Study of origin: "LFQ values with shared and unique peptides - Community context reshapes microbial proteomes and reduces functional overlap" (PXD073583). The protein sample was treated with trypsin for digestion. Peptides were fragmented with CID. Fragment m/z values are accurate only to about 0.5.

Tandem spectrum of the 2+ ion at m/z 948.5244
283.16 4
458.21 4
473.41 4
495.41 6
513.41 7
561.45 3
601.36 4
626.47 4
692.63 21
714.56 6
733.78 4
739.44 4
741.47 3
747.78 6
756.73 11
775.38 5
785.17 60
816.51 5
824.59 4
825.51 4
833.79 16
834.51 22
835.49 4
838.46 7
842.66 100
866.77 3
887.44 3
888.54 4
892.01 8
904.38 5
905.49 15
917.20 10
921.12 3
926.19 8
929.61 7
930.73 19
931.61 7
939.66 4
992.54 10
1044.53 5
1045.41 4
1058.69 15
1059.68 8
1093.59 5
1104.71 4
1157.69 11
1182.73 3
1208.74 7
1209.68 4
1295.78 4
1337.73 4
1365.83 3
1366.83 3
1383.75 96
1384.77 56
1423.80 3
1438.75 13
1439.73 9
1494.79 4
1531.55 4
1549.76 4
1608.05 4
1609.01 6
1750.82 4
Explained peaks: 473.41: y5; 601.36: y6 +Q; 714.56: y7 +L; 842.66: y8 +Q; 1058.69: y10 +DT; 1157.69: y11 +V; 1383.75: y13 +PE; 692.63: y13 2+; 756.73: y14 2+ +K; 785.17: y15 2+ +G; 892.01: y17 2+ +VN(+0.98); 513.41: b5; 739.44: b7 +PE; 838.46: b8 +V; 1182.73: b11 +DTQ; 1295.78: b12 +L; 1423.80: b13 +Q; 1608.05: b15 +AL; 824.59: y8-H2O; 825.51: y8-NH3; 1365.83: y13-H2O; 833.79: y16-H2O 2+; 495.41: b5-H2O; 939.66: parent-H2O 2+; 1059.68: y10 isotope; 1384.77: y13 isotope
Assignment: LVN(+0.98)GKPEVDTQLQALAAK (confidence 90%)
Intensity explained: 66%; Bond coverage: 11 of 17; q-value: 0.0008; Organism: Butyrivibrio fibrisolvens; Neutral mass: 1895.034 Da